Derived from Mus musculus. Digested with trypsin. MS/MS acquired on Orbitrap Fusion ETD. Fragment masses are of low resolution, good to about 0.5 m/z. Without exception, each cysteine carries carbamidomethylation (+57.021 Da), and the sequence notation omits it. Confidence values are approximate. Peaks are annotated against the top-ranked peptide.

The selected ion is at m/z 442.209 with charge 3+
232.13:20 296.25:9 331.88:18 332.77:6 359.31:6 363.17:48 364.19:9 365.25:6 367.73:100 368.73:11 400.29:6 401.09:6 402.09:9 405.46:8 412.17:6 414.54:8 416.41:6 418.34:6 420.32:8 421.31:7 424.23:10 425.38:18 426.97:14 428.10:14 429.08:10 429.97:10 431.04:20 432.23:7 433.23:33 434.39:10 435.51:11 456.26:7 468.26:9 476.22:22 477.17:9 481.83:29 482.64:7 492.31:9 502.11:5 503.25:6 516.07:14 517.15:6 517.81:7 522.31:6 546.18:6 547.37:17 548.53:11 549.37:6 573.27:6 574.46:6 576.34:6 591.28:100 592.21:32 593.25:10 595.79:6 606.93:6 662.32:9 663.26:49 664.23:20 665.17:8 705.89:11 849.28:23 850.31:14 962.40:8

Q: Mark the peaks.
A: 232.13: y2 | 363.17: y3 | 476.22: y4 | 591.28: y5 | 296.25: y5(2+) | 662.32: y6 | 331.88: y6(2+) | 405.46: y7(2+) | 402.09: b4 | 516.07: b5 | 663.26: b6 | 367.73: b7(2+) | 849.28: b8 | 425.38: b8(2+) | 962.40: b9 | 481.83: b9(2+) | 573.27: y5-H2O | 547.37: y10(2+) or b10(2+) | 364.19: y3 M+1 | 477.17: y4 M+1 | 517.15: b5 M+1 | 592.21: y5 M+1 | 664.23: b6 M+1 | 850.31: b8 M+1

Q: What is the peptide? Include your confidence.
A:
1. ACGLNFADLMGR: 99%

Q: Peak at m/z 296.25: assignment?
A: m/z 296.25 is labelled y5(2+), which refers to the last 5 residues (DLMGR), charge 2+.

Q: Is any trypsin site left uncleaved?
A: None.